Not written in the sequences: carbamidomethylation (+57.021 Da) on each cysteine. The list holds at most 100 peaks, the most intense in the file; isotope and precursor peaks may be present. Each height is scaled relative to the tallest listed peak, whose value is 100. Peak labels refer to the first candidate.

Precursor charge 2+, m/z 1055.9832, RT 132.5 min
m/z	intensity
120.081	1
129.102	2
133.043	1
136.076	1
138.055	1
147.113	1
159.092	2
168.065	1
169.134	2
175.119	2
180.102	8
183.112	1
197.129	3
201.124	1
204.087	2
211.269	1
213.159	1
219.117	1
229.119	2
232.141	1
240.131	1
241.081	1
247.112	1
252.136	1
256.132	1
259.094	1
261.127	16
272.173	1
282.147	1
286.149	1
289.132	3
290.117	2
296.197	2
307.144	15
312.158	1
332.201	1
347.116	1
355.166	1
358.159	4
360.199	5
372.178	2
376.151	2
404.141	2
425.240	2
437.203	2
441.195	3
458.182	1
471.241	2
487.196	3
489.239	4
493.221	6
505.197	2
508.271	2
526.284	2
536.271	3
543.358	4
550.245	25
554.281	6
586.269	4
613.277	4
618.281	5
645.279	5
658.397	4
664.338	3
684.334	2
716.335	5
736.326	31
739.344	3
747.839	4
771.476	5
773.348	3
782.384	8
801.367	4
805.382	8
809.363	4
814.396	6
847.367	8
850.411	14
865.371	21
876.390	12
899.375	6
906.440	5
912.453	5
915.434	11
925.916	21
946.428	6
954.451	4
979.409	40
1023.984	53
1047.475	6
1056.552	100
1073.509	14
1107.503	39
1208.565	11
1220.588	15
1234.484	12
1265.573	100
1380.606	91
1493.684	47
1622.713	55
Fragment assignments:
ion	m/z
y1	147.113
y2	307.144
y3	493.221
y4	550.245
y5	736.326
y6	865.371
y7	979.409
y8	1107.503
y9	1208.565
y10	1265.573
y11	1380.606
y12	1493.684
y13	1622.713
y14²⁺	876.390
y15²⁺	925.916
b2	261.127
b3	360.199
b4	489.239
b5	618.281
y1-H2O	129.102
y2-H2O	289.132
y2-NH3	290.117
y6-H2O	847.367
b2-CH4SO	197.129
b3-CH4SO	296.197
b4-CH4SO	425.240
b5-CH4SO	554.281
b14-NH3²⁺	801.367
a3	332.201
parent-CH4SO²⁺	1023.984
parent-NH3²⁺	1047.475
VE-CO internal	201.124
M(+15.99)V-CO internal	219.117
VE internal	229.119
EE-H2O internal	241.081
M(+15.99)V internal	247.112
EE internal	259.094
WC internal	347.116
VEE internal	358.159
EEL internal	372.178
M(+15.99)VE internal	376.151
GWC internal	404.141
NEWG internal	487.196
M(+15.99)VEE internal	505.197
imm. C(cam)	133.043
imm. W	159.092
Suggested sequence: LM(+15.99)VEELDGTKNEWGWCK (prob. 99%)
Chemical formula: C92H139N23O30S2 | Precursor mass error: +0.9 ppm | Source protein: Enolase 2 (ENO2, Q9BPL7) | Protein positions: 92-108 | Taxon: Toxoplasma gondii | Order not fixed by the main ion series: L1-M2

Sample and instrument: The study's record names Homo sapiens and Toxoplasma gondii RH. Sample conditions: strain: RH AP2XII-1 mAID / AP2XI-2 mAID; material: infected human foreskin fibroblast cells; genotype: AP2XII-1 and AP2XI-2 conditional double knockdown (auxin-inducible degron); treatment: indole-3-acetic acid (AP2 depletion); time: 48 h; medium: DMEM with 10% fetal bovine serum. Proteins were cut into peptides with trypsin. Instrument used: Q Exactive HF.